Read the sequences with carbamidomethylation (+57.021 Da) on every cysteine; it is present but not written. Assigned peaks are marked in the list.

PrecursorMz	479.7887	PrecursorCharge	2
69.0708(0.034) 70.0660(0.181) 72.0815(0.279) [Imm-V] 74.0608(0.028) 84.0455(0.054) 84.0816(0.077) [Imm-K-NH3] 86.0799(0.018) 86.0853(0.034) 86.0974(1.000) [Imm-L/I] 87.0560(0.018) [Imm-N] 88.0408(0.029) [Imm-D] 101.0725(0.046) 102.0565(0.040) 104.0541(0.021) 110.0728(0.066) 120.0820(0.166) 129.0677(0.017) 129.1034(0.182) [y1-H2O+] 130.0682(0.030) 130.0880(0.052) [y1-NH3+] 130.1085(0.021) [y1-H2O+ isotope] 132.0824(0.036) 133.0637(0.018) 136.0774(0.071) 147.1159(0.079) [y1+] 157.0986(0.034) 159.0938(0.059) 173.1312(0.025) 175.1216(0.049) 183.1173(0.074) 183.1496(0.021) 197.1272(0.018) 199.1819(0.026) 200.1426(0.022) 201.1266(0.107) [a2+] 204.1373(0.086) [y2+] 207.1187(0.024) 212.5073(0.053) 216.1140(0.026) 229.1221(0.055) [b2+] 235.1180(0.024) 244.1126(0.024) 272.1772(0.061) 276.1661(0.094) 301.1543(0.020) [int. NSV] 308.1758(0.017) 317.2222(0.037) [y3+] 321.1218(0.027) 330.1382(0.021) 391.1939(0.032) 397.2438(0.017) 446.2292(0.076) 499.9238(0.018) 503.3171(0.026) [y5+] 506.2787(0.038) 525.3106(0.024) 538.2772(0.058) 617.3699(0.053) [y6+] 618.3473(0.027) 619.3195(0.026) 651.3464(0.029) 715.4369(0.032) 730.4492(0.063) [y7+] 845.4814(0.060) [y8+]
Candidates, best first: {"LDLNSVLGK": "highly likely"}
Modifications: none; Chemical formula: C42H75N11O14; Theoretical neutral mass: 957.5495 Da; Mass error: +13.9 ppm; Bonds covered: 7 of 8; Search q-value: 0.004; Protein: Aminoacyl tRNA synthase complex-interacting multifunctional protein 2 (AIMP2, Q13155); Residues: 106-114; Taxon: Homo sapiens; Neutral mass: 957.563 Da

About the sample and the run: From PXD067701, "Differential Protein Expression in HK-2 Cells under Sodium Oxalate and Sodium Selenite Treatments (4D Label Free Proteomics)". This sample is of Homo sapiens origin. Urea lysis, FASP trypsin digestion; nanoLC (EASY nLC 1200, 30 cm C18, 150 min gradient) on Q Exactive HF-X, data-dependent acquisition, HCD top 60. Experimental condition: strain: HK-2; material: cells. The proteins underwent trypsin digestion. Peptide fragmentation: HCD.